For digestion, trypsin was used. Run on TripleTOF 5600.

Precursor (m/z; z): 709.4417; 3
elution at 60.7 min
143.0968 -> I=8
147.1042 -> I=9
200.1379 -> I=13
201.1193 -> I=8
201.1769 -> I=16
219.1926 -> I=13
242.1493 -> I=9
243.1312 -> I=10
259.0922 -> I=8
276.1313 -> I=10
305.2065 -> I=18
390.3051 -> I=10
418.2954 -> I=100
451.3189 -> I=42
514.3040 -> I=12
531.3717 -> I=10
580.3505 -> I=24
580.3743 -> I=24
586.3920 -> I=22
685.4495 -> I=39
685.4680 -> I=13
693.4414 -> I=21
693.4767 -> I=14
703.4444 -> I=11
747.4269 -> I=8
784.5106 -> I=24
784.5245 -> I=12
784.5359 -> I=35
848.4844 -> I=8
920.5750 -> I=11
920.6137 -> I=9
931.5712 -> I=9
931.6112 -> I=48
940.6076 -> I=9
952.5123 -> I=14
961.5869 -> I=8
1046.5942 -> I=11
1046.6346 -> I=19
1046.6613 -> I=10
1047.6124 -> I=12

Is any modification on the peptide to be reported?
Yes - an iTRAQ 8-plex tag on the N-terminus and an iTRAQ 8-plex tag on K13.

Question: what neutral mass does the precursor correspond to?
2125.303 Da; that is (m/z − 1.00728) times 3.

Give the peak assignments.
  451.32 y(1)
  580.35 y(2)
  693.44 y(3)
  920.58 y(5)
  514.30 y(10)+++
  418.30 b(1)
  586.39 b(3)
  685.45 b(4)
  784.52 b(5)
  390.31 a(1)

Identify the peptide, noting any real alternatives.
(+304.21)-IPAVVFFQNLLEK(+304.21)
Est. probability: 0.99